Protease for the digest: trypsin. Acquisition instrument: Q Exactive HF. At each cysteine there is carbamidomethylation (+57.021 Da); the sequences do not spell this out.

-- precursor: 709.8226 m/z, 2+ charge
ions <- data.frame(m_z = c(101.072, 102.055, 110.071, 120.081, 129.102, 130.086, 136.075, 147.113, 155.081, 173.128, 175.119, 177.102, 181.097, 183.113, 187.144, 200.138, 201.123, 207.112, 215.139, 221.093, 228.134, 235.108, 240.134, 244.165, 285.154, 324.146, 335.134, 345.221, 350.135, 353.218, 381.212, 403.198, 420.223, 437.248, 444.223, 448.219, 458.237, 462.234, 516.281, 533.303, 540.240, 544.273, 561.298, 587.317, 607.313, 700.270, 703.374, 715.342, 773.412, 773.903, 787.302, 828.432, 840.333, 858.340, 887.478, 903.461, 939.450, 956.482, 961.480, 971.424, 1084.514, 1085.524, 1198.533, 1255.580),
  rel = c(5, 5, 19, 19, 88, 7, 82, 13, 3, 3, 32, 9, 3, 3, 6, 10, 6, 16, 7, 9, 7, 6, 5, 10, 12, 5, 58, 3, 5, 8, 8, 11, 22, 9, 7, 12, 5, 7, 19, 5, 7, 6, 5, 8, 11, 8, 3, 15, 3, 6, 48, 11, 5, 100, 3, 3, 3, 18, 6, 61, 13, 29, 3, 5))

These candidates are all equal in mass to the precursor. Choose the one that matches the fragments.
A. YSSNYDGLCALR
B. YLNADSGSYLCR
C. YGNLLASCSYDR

YGNLLASCSYDR, choice C.

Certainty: very strong, 99%
Assigned peaks: 175.119 is y1 | 540.240 is y4 | 700.270 is y5 | 787.302 is y6 | 858.340 is y7 | 971.424 is y8 | 1084.514 is y9 | 1255.580 is y11 | 221.093 is b2 | 335.134 is b3 | 448.219 is b4 | 561.298 is b5 | 840.333 is y7-H2O | 544.273 is b5-NH3 | 420.223 is a4 | 533.303 is a5 | 200.138 is int. NL-CO | 228.134 is int. NL | 285.154 is int. GNL | 136.075 is imm(Y)